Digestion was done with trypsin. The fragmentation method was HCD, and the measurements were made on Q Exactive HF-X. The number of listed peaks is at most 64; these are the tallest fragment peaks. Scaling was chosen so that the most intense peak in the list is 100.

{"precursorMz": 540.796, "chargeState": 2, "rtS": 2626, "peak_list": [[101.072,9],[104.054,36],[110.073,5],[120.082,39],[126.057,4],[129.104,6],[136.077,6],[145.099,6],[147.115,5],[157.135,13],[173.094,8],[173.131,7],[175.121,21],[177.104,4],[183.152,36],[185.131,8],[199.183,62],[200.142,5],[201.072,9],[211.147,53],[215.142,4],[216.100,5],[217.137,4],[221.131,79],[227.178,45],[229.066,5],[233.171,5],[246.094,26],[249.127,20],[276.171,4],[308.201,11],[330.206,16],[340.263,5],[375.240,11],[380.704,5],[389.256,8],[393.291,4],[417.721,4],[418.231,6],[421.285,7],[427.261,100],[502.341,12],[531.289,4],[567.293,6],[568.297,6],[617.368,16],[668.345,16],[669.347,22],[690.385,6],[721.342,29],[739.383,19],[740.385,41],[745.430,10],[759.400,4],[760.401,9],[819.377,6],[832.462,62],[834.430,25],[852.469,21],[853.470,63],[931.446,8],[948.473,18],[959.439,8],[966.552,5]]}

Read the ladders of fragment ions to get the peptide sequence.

The 2+ precursor at m/z 540.796 corresponds to a neutral mass of 1079.577 Da.

y series from the C-terminal end, starting value H2O + H+ (19.018):
y1 175.121: +156.103 = R
y2 276.171: +101.050 = T
y3 389.256: +113.085 = L/I
y4 502.341: +113.085 = L/I
y5 617.368: +115.027 = D
y6 745.430: +128.062 = Q
y7 832.462: +87.032 = S
From the last y ion to the intact peptide (MH+): 248.12 = a gap that fits F + T (order open)

Reading, N- to C-terminus: <gap 248.12>SQDLLTR (unresolved stretches are given as masses). L stands for leucine or isoleucine, which have the same mass.

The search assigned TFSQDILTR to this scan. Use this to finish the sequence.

- TF: calculated 248.116, observed 248.12
The peptide's calculated mass is 1079.561 Da.

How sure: 99%
Identified fragments: 101.07: Imm-Q, 120.08: Imm-F, 175.12: y1, 221.13: a2, 249.13: b2, 276.17: y2, 389.26: y3, 502.34: y4, 617.37: y5, 745.43: y6, 832.46: y7
Probably co-isolated: LLLATTQYR/2 at m/z 539.82, with 227.18: b2, 340.26: b3, 567.29: y4, 668.35: y5, 739.38: y6, 852.47: y7